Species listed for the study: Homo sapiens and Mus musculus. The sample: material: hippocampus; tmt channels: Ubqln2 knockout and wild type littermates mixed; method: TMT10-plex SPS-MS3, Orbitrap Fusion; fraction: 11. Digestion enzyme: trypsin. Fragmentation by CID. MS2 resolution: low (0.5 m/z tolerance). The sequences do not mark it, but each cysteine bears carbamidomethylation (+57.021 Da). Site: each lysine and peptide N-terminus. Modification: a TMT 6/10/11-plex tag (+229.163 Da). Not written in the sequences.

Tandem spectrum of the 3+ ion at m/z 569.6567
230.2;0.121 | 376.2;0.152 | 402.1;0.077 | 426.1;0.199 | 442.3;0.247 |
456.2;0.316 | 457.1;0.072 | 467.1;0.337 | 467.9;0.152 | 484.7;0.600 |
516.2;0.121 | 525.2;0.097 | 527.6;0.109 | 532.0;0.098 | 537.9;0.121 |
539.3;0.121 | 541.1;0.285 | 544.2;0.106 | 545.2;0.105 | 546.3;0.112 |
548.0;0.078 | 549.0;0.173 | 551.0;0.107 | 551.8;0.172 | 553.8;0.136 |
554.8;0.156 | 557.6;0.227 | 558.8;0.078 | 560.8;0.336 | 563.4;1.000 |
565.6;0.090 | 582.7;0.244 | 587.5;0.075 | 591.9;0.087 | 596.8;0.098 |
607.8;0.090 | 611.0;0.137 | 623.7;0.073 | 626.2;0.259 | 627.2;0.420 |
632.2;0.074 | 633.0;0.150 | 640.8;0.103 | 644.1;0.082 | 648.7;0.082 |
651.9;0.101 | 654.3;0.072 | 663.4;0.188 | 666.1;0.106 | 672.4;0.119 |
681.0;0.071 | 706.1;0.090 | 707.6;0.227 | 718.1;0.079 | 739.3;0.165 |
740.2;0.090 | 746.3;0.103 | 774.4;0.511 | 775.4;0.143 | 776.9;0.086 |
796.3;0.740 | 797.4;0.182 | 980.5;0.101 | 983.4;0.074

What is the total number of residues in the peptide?
The peptide is 14 residues long.

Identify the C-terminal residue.
The residue is arginine (R).

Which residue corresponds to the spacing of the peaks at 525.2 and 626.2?
The gap equals 101.0 and corresponds to threonine (T), which has a residue mass of 101.0.

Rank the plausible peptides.
TAPQFHGLTVPGPR, probability 99%

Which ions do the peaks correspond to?
426.1 y4, 525.2 y5, 626.2 y6, 739.3 y7, 796.3 y8, 467.1 y9++, 402.1 b2, 627.2 b4, 774.4 b5, 456.2 b6++, 484.7 b7++, 591.9 b9++, 582.7 b9-H2O++, 632.2 b10-H2O++, 681.0 b11-H2O++, 746.3 a5, 541.1 b8++ or y10++, 563.4 prec-H2O+++, 740.2 y7 isotope, 775.4 b5 isotope, 797.4 y8 isotope

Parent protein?
Apical junction component 1 homolog (Ajm1, A2AJA9, Mus musculus), residues 218 to 231.

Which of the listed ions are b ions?
b2, b4, b5, b6, b7 and b9.